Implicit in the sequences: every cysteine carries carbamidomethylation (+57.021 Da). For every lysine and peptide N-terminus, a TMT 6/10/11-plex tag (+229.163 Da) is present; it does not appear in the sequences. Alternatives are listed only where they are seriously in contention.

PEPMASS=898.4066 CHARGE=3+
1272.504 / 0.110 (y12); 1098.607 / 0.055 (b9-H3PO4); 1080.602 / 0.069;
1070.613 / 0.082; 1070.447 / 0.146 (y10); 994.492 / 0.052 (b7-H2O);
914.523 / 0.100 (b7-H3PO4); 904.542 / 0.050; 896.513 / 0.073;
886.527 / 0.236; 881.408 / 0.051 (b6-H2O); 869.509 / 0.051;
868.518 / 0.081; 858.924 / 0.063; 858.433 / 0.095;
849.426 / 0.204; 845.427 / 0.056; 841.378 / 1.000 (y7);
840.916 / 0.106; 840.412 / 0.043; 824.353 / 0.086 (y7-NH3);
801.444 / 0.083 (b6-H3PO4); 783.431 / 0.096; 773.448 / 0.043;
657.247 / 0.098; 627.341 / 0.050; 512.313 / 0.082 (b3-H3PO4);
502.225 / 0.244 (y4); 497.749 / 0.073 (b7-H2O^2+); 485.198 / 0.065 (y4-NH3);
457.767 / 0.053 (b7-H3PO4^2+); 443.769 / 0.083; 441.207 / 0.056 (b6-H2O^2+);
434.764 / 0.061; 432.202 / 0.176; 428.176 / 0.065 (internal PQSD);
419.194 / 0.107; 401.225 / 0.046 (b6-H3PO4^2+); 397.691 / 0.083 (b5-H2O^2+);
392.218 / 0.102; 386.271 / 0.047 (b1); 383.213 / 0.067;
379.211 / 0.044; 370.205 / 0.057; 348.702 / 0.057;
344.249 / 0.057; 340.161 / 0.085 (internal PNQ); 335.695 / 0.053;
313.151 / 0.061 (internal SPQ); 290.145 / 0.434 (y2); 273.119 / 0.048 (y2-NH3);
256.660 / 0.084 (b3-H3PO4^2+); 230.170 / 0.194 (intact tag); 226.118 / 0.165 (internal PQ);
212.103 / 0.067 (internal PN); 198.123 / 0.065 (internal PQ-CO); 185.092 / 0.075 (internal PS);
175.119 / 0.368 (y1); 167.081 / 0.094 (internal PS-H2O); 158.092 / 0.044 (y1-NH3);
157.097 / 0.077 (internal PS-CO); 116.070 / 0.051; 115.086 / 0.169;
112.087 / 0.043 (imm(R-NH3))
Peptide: RGS[Phospho]TTSIPSPQSDGGDPNQPDDR
How sure: 0.90
Chemical formula: C102[13C]4H171N33[15N]O46P | Share of listed intensity explained: 63% | Organism: Homo sapiens | Observed mass: 2692.198 Da | Residues whose order the peaks leave open: G2-Q11, S12-D13, G14-D16, P17-Q19, P20-D21

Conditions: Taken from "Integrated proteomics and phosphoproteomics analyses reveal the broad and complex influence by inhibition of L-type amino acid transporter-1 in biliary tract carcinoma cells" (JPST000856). Species: Homo sapiens. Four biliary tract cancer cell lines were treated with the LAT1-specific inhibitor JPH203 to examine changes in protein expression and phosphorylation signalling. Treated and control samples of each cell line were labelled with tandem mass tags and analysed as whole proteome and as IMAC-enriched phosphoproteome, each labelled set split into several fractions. Recorded for this sample: strain: HuCCT1; material: biliary tract cancer cells; extract: IMAC phosphopeptide enrichment. Enzymatic digestion was performed using trypsin. The instrument in this experiment was Q Exactive.